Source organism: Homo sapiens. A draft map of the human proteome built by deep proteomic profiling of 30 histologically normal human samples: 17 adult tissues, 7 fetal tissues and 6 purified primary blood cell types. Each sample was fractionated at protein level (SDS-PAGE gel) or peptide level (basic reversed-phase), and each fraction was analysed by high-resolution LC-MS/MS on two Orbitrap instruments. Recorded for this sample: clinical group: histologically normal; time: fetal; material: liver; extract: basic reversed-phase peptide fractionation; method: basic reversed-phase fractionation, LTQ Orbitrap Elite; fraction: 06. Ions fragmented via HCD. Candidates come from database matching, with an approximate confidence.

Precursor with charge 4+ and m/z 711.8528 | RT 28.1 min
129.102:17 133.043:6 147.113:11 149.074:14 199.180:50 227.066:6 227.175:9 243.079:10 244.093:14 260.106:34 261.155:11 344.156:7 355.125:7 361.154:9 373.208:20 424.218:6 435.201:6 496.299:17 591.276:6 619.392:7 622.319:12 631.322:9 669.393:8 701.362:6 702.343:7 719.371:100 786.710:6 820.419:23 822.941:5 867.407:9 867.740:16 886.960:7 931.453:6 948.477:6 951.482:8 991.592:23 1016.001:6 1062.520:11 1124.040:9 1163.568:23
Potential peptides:
* LIQDQSEEEEEEEKHPPKPAKPEK 90%
Mods: none
Molecular formula: C122H194N32O46
Mass error: -0.1 ppm
Matched intensity: 34%
Cleavages seen: 9 of 23
Source protein: ATP-binding cassette sub-family F member 1 (ABCF1, Q8NE71)
Position in protein: 135-158
Species: Homo sapiens
Observed mass: 2843.382 Da
Stretches of unproven order: Q3-Q5, S6-E7, E10-H15, P16-K18, P19-K21, P22-E23
Annotated peaks:
mz,ion
129.102,y1-H2O
147.113,y1
199.180,a2
227.175,b2
373.208,y3
496.299,y9(2+)
619.392,internal PPKPAK
669.393,y6
886.960,y15(2+)
951.482,y16(2+)
991.592,y9
1016.001,y17(2+)
1124.040,y19(2+)